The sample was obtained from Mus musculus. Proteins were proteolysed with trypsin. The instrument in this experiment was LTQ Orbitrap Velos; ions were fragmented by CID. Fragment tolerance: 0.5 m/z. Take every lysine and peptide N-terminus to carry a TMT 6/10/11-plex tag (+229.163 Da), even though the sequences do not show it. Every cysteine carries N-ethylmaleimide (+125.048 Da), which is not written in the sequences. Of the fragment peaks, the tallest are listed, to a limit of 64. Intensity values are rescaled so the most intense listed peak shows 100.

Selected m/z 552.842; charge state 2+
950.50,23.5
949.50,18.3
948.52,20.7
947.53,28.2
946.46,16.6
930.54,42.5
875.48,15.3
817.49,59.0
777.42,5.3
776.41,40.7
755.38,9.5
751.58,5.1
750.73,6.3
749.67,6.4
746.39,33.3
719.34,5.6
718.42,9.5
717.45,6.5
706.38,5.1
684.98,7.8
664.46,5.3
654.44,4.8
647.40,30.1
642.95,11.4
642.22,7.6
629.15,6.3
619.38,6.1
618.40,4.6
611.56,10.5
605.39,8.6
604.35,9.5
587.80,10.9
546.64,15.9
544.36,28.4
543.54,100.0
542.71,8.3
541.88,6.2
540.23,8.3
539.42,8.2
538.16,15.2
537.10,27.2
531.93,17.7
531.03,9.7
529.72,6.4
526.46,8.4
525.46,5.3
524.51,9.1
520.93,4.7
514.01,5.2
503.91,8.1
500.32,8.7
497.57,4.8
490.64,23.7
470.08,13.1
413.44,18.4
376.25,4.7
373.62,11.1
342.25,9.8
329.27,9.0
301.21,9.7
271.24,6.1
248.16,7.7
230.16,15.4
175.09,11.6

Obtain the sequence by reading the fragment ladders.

Precursor (2+) at m/z 552.842: neutral mass 1103.669 Da.

y series, C-terminal end first, starting from the mass of water plus a proton (19.018):
y1 175.09: +156.07 = R
y? 605.39: +430.30 = an unresolved gap
y? 776.41: +171.02 = a gap consistent with G + N
Step from the final y ion to the whole peptide (MH+): 328.27 = V with the terminal +229.16

Here is the b series, read from the N-terminus and starting from a proton (1.007):
b1 329.27: +328.26 = V with the terminal +229.16
b3 500.32: +171.05 = a gap consistent with G + N
b4 647.40: +147.08 = F
b5 746.39: +98.99 = V
b6 817.49: +71.10 = A
b7 930.54: +113.05 = L/I
MH+ less water exceeds the last b ion by 156.13, corresponding to R

From these steps alone: V[171.05]FVALR. Read L as L or I.

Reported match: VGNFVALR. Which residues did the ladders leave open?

Gap 171.05 -> GN (171.064)
Peptide mass: 1103.665 Da (calculated).

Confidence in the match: high
Explained peaks:
y1 175.09
y5 605.39
y7 776.41
b1 329.27
b3 500.32
b4 647.40
b5 746.39
b6 817.49
b7 930.54
y2-NH3 271.24
a1 301.21
a4 619.38
a5 718.42
p-H2O++ 543.54
y7 13C 777.42